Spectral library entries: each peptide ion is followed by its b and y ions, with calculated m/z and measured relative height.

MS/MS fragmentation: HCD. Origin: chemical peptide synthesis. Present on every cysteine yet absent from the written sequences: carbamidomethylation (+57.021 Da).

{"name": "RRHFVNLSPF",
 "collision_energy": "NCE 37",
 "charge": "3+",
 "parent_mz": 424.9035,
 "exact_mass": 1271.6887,
 "ions": [[405.7277,100,"b6++"],[263.1390,48,"y2+"],[166.0863,11,"y1+"],[462.2697,11,"b7++"],[348.7063,9,"b5++"],[505.7858,8,"b8++"],[299.1721,5,"b4++"],[810.4482,5,"b6+"],[313.2095,4,"b2+"],[225.6378,3,"b3++"],[597.3369,1,"b4+"],[696.4052,1,"b5+"]]}

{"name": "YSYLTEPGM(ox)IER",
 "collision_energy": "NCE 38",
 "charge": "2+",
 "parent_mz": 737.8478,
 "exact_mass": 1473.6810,
 "ions": [[718.3552,100,"y6+"],[251.1026,56,"b2+"],[175.1190,46,"y1+"],[948.4455,38,"y8+"],[847.3978,15,"y7+"],[414.1660,13,"b3+"],[1061.5295,13,"y9+"],[304.1616,10,"y2+"],[359.6812,10,"y6++"],[417.2456,10,"y3+"],[621.3025,10,"y5+"]]}

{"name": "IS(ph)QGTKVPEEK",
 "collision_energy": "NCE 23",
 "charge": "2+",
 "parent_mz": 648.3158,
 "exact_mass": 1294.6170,
 "ions": [[502.2508,100,"y4+"],[276.1554,89,"y2+"],[508.2746,43,"y9++"],[794.3808,38,"b7+"],[591.7737,24,"y10++"],[601.3192,20,"y5+"],[1020.4761,20,"b9+"],[887.4833,19,"y8+"],[147.1128,14,"y1+"],[695.3124,10,"b6+"]]}